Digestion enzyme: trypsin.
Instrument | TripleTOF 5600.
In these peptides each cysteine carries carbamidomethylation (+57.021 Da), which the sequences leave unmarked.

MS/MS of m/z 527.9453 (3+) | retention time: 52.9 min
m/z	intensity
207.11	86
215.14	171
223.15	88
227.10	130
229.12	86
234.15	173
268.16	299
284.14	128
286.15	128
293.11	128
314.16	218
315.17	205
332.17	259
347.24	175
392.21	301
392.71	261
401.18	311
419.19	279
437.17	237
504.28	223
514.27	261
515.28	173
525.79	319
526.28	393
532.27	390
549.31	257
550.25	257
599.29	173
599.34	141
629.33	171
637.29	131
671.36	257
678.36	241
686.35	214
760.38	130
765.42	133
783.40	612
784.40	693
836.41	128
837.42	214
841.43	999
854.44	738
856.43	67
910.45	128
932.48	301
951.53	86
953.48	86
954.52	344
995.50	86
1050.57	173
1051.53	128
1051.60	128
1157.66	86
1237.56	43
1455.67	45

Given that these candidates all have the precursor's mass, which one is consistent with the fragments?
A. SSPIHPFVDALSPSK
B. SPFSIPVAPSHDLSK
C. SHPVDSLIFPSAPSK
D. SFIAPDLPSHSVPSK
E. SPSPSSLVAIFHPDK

Answer: B, SPFSIPVAPSHDLSK. Matched b and y ions per candidate: 2 for A, 10 for B, 1 for C, 2 for D and 0 for E.

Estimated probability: 0.99
Peaks accounted for: y2+ at 234.15; y6+ at 686.35; y7+ at 783.40; y7++ at 392.21; y8+ at 854.44; y10+ at 1050.57; y10++ at 525.79; b3+ at 332.17; b4+ at 419.19; b5+ at 532.27; b6+ at 629.33; y8-H2O+ at 836.41; y8-NH3+ at 837.42; b4-H2O+ at 401.18; b5-H2O+ at 514.27; a5+ at 504.28